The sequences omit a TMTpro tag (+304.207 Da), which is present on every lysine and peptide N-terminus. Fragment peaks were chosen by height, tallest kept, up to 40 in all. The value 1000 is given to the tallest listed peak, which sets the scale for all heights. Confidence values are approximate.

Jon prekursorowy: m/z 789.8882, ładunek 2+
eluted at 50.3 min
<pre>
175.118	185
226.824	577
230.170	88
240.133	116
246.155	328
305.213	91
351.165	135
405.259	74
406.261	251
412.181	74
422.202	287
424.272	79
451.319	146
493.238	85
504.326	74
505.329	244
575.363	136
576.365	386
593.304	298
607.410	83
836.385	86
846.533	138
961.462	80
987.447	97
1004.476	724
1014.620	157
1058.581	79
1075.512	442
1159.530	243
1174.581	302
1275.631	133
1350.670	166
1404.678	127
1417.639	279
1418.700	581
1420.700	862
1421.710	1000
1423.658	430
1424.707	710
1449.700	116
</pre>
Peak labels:
- y1 +R, 175.118
- y11, 1159.530
- b6, 961.462
- b10, 1275.631
- b11 +E, 1404.678
- intact tag, 305.213
Possible identities:
1) DSYGYALSGGER (prob. 90%)
PTMs: only the fixed ones; Monoisotopic mass: 1577.7646 Da; Error: -1.8 ppm; Matched intensity: 8%; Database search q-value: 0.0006; Protein: ABC-type nitrate transporter, ATPase component (nrtD, Q6MPL0); Protein positions: 131-142; Organism: Bdellovibrio bacteriovorus; Neutral mass: 1577.762 Da

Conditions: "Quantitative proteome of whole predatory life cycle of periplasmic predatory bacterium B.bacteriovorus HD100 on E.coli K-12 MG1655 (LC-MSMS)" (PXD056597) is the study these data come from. This one is from Bdellovibrio bacteriovorus HD100. Digested with trypsin. MS used: Orbitrap Fusion Lumos.